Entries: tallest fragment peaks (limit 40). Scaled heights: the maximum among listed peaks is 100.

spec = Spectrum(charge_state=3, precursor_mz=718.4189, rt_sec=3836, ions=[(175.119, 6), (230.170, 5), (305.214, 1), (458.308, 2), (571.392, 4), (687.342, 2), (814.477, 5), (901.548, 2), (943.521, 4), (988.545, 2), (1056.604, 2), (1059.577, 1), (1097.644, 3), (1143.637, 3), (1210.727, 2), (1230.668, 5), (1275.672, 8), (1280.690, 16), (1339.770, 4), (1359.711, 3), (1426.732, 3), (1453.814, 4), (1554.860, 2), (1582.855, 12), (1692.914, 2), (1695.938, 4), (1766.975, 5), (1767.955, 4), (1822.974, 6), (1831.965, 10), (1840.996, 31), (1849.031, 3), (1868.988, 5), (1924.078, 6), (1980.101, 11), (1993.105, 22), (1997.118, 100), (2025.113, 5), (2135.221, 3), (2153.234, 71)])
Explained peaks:
175.119  y1
458.308  y4
571.392  y5
814.477  y7
943.521  y8
1056.604  y9
1143.637  y10
1230.668  y11
1359.711  y12
1097.644  b5
1210.727  b6
1339.770  b7
1453.814  b8
1582.855  b9
1695.938  b10
1766.975  b11
1849.031  b12-NH3
1554.860  a9
2153.234  p
305.214  whole tag
Sequence: [TMTpro]-GK[TMTpro]ESSIENEIAVLR (confidence 99%)
Mods: a TMTpro tag on the N-terminus and a TMTpro tag on K2; Monoisotopic mass: 2152.2349 Da; Mass error: -0.0 ppm; Explained intensity: 37%; From protein: calcium/calmodulin-dependent protein kinase (Camk1d, A6JLY7); Organism: Rattus norvegicus

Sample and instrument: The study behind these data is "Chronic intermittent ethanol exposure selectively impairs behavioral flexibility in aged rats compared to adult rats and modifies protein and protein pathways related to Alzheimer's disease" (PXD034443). Sample source (organism): Rattus norvegicus. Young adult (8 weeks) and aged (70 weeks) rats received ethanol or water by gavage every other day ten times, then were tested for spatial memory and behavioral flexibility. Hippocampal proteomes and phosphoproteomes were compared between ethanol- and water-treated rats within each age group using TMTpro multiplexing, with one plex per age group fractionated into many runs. Recorded for this sample: material: hippocampus; time: young adult (8 weeks old at start); tmt mix: ethanol gavage and water gavage rats; fraction: 24. Protease: trypsin. The mass spectrometer was Q Exactive HF.